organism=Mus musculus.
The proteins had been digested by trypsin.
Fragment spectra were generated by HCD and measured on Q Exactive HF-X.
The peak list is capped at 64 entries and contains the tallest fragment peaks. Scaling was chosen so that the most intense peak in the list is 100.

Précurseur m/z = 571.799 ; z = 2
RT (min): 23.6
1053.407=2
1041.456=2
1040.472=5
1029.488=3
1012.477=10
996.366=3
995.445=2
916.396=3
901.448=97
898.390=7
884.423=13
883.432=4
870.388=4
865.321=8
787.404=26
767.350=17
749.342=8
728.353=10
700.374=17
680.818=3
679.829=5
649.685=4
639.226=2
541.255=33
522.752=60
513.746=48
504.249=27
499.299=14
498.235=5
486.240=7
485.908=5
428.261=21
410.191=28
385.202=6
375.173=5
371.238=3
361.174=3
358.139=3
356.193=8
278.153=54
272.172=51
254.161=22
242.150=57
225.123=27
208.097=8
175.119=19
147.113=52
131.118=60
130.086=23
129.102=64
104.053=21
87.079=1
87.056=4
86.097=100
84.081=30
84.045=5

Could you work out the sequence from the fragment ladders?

Converting the precursor at m/z 571.799 (2+) to neutral mass gives 1141.583 Da.

y ions: C-terminus first, starting mass water plus a proton (19.018):
y1 175.119: +156.101 = R
y2 272.172: +97.053 = P
y3 371.238: +99.066 = V
y4 428.261: +57.023 = G
y5 499.299: +71.038 = A
y7 700.374: +201.075 = a gap that could be N + S
y8 787.404: +87.030 = S
y9 901.448: +114.044 = N
MH+ exceeds the last y ion by 241.14, corresponding to a gap that could be L/I + Q

b series, read from the N-terminus, beginning at a proton (1.007):
b2 242.150: +241.143 = a gap that could be L/I + Q
b3 356.193: +114.043 = N

Sequence with mass gaps: {241.143}NS{201.075}AGVPR.

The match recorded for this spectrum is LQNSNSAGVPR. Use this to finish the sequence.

Gap 241.143 -> LQ (241.143)
Gap 201.075 -> NS (201.075)
Its calculated mass is 1141.584 Da, and the precursor gives 1141.583.

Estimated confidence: firm
Peak assignments: y1 (175.119), y2 (272.172), y3 (371.238), y4 (428.261), y5 (499.299), y7 (700.374), y8 (787.404), y9 (901.448), b2 (242.150), b3 (356.193), y2-H2O (254.161), y8-H2O^2 (385.202), y9-H2O (883.432), y9-NH3 (884.423), y10-NH3 (1012.477), b2-NH3 (225.123), Q-NH3 immonium (84.045), L/I immonium (86.097), N immonium (87.056)